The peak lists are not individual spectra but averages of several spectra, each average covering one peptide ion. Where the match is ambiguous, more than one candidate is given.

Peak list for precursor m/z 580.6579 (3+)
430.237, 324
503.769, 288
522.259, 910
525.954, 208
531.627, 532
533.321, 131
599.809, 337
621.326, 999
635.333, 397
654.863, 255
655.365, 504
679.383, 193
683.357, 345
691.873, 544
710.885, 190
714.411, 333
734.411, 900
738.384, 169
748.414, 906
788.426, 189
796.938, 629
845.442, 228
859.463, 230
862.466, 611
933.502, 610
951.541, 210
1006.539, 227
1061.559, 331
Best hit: FPLLAHQAQLVEAFR
Match confidence: 99%
Calculated mass: 1738.9519 Da | Backbone bonds with an ion: 11 of 14 | Residues whose order the peaks leave open: E12-R15
Peak assignments: b9++ at 503.77, y4+ at 522.26, y14+++ at 531.63, y10++ at 599.81, y5+ at 621.33, y11++ at 635.33, b6+ at 679.38, y12-NH3++ at 683.36, y12++ at 691.87, y6+ at 734.41, y13++ at 748.41, y14-NH3++ at 788.43, y14++ at 796.94, y7-NH3+ at 845.44, y7+ at 862.47, y8+ at 933.50, b9+ at 1006.54, y9+ at 1061.56

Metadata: organism=Zea mays. Fragmentation used: CID.